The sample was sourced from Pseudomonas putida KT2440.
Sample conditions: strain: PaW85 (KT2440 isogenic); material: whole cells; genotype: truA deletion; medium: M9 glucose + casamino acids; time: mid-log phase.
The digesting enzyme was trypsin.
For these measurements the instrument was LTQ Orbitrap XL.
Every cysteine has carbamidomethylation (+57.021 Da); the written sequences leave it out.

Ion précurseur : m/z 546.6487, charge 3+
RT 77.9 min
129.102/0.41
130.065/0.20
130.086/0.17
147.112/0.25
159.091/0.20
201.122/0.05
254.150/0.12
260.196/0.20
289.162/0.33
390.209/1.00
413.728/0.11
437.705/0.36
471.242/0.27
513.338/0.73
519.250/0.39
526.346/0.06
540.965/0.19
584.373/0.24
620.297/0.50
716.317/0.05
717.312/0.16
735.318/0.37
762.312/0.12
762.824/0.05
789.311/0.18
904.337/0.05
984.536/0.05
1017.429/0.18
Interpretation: RKLQQGDDLAPGVLK
Est. probability: 0.99
Runners-up: nothing close
Share of listed intensity explained: 38% | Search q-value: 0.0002 | Protein: DNA-directed RNA polymerase subunit beta (rpoB, Q88QP2) | Organism: Pseudomonas putida | Stretches of unproven order: R1-Q4, G6-D7, P11-V13
Ions assigned: y1 (147.112); y2 (260.196); y5 (513.338); y6 (584.373); y10 (984.536); b4 (526.346); b7(2+) (413.728); b8(2+) (471.242); y1-18 (129.102); y1-17 (130.086); int(PGV) (254.150)